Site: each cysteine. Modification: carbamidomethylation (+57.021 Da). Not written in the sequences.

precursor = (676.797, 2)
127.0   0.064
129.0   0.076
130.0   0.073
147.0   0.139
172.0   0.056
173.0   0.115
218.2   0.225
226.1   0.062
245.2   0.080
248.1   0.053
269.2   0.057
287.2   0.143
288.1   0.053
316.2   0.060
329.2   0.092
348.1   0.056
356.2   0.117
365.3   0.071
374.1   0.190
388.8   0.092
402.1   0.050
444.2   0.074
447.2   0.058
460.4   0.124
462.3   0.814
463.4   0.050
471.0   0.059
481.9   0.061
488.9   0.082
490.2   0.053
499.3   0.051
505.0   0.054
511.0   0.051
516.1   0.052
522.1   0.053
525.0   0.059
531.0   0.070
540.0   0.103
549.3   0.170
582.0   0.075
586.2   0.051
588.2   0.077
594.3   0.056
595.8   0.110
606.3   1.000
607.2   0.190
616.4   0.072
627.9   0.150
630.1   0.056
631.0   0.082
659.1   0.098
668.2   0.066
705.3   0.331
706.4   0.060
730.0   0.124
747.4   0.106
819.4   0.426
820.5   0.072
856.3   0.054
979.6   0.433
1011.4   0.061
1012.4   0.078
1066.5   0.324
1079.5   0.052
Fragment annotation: 606.3 (y6), 462.3 (y4), 979.6 (y9), 819.4 (y8), 705.3 (y7), 1066.5 (y10), 218.2 (y2), 374.1 (b4), 607.2 (y6 iso1), 549.3 (y5), 287.2 (b3), 147.0 (y1), 356.2 (b4-H2O), 173.0 (b2), 747.4 (b7), 129.0 (y1-H2O), 444.2 (y4-H2O), 820.5 (y8 iso1), 365.3 (y3), 706.4 (y7 iso1), 269.2 (b3-H2O), 348.1 (y3-NH3), 630.1 (b6-H2O), 490.2 (y9^2), 516.1 (b5-H2O), 463.4 (y4 iso1)
Best hit: DGNSCNVGSPFAK
Match probability: 0.99
Close rivals: none
Modifications: only the fixed ones
Matched intensity: 66%
Bond coverage: 11 of 12
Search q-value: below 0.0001
Protein: DNA polymerase subunit gamma-1 (POLG, P54098)
Protein positions: 756-768
Taxon: Homo sapiens
Residues whose order the peaks leave open: D1-G2

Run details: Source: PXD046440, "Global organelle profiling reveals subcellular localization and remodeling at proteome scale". Species listed for the study: Homo sapiens and Human coronavirus OC43. Recorded for this sample: strain: HEK293; material: cells. Enzymatic digestion was performed using trypsin. Spectra were acquired by HCD fragmentation; the instrument was Orbitrap Fusion Lumos. Fragment tolerance: 0.5 m/z.